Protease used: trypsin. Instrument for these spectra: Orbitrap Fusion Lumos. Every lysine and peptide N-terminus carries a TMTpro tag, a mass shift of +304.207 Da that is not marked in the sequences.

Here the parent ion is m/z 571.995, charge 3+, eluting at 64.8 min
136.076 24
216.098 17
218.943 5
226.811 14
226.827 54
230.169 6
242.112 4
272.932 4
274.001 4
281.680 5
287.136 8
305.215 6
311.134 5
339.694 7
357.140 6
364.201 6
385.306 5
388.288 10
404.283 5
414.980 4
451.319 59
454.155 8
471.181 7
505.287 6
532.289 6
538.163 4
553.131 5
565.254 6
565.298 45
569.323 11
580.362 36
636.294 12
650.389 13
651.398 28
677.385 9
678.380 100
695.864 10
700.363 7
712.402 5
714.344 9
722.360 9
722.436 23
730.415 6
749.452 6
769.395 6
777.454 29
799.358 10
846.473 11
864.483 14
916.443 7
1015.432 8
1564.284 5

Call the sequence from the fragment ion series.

Converting the precursor at m/z 571.995 (3+) to neutral mass gives 1712.963 Da.

y-ion series, C-terminus onward, starting at 19.018 (water plus a proton):
y1 451.319: +432.301 = K(+304.21)
y2 580.362: +129.043 = a mass that would fit E
y3 651.398: +71.036 = A
y4 722.436: +71.038 = A
Beyond the last y ion, up to the whole peptide (MH+): 991.53 = a gap, left open

Series: b; read from: N-terminus; start: a proton (1.007):
b2 565.298: +564.291 = a gap, perhaps E + M, after taking off the terminal +304.21
b3 678.380: +113.082 = L/I
b4 777.454: +99.074 = V
b5 864.483: +87.029 = S

The complement of y 722.436 lies 128.06 from b 864.483: Q

Result: (564.291 Da)LVSQAA(129.043 Da)K, incomplete where a mass is shown. L is written for L/I.

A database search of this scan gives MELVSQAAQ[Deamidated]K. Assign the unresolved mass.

564.291: [TMTpro]-ME, 564.290 by calculation
129.043: Q[Deamidated], 129.043 by calculation
Its calculated mass is 1712.963 Da, and the precursor gives 1712.963.

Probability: 99%
Marked peaks: 678.380 is b3, 451.319 is y1, 565.298 is b2, 580.362 is y2, 777.454 is b4, 651.398 is y3, 722.436 is y4, 216.098 is int SQ, 864.483 is b5, 650.389 is a3, 846.473 is b5-H2O, 287.136 is int SQA, 305.215 is whole tag, 749.452 is a4